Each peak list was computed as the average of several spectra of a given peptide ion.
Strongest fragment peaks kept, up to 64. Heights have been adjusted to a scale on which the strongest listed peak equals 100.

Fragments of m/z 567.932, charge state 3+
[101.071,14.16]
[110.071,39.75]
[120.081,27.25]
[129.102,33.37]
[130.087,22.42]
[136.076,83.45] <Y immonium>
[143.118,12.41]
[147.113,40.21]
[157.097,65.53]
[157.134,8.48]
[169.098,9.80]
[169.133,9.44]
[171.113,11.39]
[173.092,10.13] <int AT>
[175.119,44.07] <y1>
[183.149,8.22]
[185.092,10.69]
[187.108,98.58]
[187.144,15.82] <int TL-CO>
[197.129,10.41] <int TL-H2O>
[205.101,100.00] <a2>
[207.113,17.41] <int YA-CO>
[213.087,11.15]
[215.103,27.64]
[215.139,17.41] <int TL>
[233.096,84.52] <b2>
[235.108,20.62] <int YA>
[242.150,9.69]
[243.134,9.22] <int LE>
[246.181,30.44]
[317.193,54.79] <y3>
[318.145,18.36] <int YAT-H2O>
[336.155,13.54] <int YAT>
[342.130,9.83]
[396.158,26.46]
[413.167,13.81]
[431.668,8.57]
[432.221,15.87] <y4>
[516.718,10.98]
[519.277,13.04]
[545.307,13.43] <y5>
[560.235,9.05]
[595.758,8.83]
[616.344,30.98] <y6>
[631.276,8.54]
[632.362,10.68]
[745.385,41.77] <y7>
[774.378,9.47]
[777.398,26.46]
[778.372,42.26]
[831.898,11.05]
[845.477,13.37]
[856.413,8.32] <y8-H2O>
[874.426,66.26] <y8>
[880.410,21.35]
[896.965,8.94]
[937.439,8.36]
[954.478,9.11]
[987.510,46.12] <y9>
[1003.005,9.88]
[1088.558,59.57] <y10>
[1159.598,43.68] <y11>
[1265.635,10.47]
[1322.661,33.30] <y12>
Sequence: MTM[Oxidation]YATLEEAIDAAR
Estimated confidence: 85%
Other possibilities: M[Oxidation]TMYATLEEAIDAAR, 10%
Theoretical neutral mass: 1700.7750 Da
Matched intensity: 52%
Bonds covered: 12 of 14
Protein match: Acidic protein MsyB (msyB, P25738)
Protein's organism: Escherichia coli

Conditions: Species: Escherichia coli. Fragmented by HCD.